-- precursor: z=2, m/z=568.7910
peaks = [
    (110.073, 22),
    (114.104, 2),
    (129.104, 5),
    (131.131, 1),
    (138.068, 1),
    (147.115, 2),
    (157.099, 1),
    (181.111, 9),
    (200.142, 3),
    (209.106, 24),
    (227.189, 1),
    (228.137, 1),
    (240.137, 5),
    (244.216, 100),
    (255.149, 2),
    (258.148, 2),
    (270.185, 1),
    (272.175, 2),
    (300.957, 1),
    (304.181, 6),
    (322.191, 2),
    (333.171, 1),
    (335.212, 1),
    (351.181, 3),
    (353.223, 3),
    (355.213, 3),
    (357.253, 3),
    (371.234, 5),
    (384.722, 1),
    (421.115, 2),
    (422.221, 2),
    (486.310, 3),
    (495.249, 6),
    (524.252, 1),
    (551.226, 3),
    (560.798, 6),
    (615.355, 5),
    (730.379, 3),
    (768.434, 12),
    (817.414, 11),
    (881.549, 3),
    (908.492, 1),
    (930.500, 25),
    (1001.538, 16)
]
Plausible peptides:
* VGVGVMHYM(ox)K 0.45
* VGVGVM(ox)HYMK 0.45
Measured neutral mass: 1135.567 Da
Fragment matches for the leading candidate: y1 (147.115), b2 (157.099), b8²⁺ (422.221), a2 (129.104), immonium H (110.073)

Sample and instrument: Experimental condition: material: bacterial cells; medium: meat simulation medium; time: exponential growth phase. Enzymatic digestion was performed using trypsin. Acquisition details: instrument Q Exactive HF-X, fragmentation HCD.